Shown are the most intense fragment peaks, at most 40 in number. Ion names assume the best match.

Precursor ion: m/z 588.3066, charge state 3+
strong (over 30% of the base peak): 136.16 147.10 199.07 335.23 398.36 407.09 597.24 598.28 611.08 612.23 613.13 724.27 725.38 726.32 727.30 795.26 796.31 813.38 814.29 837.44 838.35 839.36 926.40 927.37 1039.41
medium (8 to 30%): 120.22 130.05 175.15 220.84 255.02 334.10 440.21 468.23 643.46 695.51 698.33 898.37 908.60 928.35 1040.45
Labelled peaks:
147.10,y(1) +K
335.23,y(3) +GM
724.27,y(6) +LFE
837.44,y(7) +L
468.23,b(4)
597.24,b(5) +E
813.38,b(7) +ES
407.09,b(7)²⁺
926.40,b(8) +L
1039.41,b(9) +L
130.05,y(1)-NH3
255.02,b(2)-NH3
440.21,a(4)
698.33,a(6) or y(12)²⁺
120.22,imm F
Proposed peptide: DRPVEESLLLFEGMK
Estimated probability: 99%
Modified residues: none | Theoretical neutral mass: 1761.8971 Da | Mass error: +0.5 ppm | Explained intensity: 38% | Bond coverage: 7 of 14 | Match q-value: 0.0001 | Stretches of unproven order: D1-V4, E6-S7, L10-E12, G13-M14

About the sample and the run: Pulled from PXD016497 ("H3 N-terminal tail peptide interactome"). Species of origin: Xenopus laevis. Sample details: material: egg extract; extract: biotinylated H3.3 N-terminal tail peptide pull-down, streptavidin beads. The sample was digested using trypsin. Mass spectrometer: Orbitrap Fusion. Fragmentation method: HCD. Expect fragment mass errors of up to 0.5 m/z.